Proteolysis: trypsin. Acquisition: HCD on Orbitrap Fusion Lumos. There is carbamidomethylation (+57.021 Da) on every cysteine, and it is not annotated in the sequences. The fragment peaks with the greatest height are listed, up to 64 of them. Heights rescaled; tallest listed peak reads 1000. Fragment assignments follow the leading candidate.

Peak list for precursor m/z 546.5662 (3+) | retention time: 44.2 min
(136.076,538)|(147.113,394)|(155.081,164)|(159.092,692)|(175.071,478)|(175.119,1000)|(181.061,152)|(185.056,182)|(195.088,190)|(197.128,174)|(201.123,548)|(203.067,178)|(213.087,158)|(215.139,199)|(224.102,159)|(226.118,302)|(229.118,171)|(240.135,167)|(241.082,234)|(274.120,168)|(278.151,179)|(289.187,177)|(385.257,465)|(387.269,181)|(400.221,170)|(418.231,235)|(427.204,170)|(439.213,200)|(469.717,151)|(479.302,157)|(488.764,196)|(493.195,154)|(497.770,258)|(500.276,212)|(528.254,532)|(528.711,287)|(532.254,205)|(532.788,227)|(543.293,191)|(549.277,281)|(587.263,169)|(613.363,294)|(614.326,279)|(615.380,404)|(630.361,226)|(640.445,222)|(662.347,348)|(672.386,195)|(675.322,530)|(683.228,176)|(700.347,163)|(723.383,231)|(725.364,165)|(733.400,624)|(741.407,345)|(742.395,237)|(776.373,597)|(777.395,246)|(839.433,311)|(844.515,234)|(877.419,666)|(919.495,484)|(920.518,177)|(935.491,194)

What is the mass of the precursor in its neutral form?
1636.677 Da [(m/z − 1.00728) × 3].

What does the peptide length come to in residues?
13 residues long.

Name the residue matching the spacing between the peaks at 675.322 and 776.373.
Observed 101.051, residue mass 101.048, matched to threonine (T).

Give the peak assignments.
175.119 → y1
427.204 → y3
528.254 → y4
675.322 → y5
776.373 → y6
877.419 → y7
439.213 → y7^2+
532.254 → y8^2+
203.067 → b2
185.056 → b2-18
175.071 → a2
159.092 → Imm-W

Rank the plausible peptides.
DSQEDWTTFTHDR
How sure: 0.99
Also possible: none close

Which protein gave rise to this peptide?
Phosphatidylinositol 3,4,5-trisphosphate 5-phosphatase 2 (Inppl1, Q6P549), residues 352 to 364.

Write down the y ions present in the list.
y1, y3, y4, y5, y6, y7 and y8.